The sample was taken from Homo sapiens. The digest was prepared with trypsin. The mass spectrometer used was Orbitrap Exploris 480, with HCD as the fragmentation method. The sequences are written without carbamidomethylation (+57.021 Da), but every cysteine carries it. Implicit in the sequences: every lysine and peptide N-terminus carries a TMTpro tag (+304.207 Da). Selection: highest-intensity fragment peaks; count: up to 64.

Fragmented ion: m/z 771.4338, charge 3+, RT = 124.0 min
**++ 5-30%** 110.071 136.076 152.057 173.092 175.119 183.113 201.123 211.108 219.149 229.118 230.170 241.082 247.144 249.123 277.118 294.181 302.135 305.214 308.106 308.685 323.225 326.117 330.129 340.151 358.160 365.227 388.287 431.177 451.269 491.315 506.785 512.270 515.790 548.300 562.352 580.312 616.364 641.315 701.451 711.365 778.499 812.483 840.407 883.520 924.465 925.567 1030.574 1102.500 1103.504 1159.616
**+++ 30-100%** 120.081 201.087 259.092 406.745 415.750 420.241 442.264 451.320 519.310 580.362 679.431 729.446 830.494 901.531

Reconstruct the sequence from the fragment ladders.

Neutral mass 2311.280 Da (precursor m/z 771.4338, 3+).

Series: y; read from: C-terminus; start: water plus a proton (19.018):
y1 451.320: +432.302 = K(+304.21)
y2 580.362: +129.042 = E
y3 679.431: +99.069 = V
y4 778.499: +99.068 = V
y5 925.567: +147.068 = F
From the last y ion to the intact peptide (MH+): 1386.72 = a gap of unknown composition

Stepping through the b ions from the N-terminus, beginning from a proton (1.007):
b1 420.241: +419.234 = D with the terminal +304.21
b2 519.310: +99.069 = V
b3 616.364: +97.054 = P
b4 729.446: +113.082 = L/I
b5 830.494: +101.048 = T
b6 901.531: +71.037 = A
b7 1030.574: +129.043 = E
b8 1159.616: +129.042 = E

Across the two ladders, b 1159.616 to the complement of y 925.567: 228.11 = a gap that may be D + L/I, or E + V, or M + P (this step gives no order)

These steps get as far as DVPLTAEE<228.11>FVVEK, leaving the gaps open. Any L could be I.

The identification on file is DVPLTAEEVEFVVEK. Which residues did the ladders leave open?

228.11 Da is VE, whose residues add up to 228.111.
The peptide's calculated mass is 2311.281 Da.

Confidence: 99%
Peak assignments: 120.08 [immonium F], 173.09 [internal TA], 201.09 [internal AE], 201.12 [internal EV-CO], 211.11 [internal EV-H2O], 219.15 [internal FV-CO], 229.12 [internal EV], 241.08 [internal EE-H2O], 247.14 [internal FV], 249.12 [internal EF-CO], 259.09 [internal EE], 277.12 [internal EF], 302.14 [internal TAE], 305.21 [cleaved tag], 330.13 [internal AEE], 340.15 [internal EEV-H2O], 358.16 [internal EEV], 420.24 [b1], 431.18 [internal TAEE], 451.32 [y1], 491.32 [a2], 512.27 [internal PLTAE], 519.31 [b2], 562.35 [y2-H2O], 580.36 [y2], 616.36 [b3], 641.32 [internal PLTAEE], 679.43 [y3], 701.45 [a4], 729.45 [b4], 778.50 [y4], 812.48 [b5-H2O], 830.49 [b5], 883.52 [b6-H2O], 901.53 [b6], 925.57 [y5], 1030.57 [b7], 1159.62 [b8]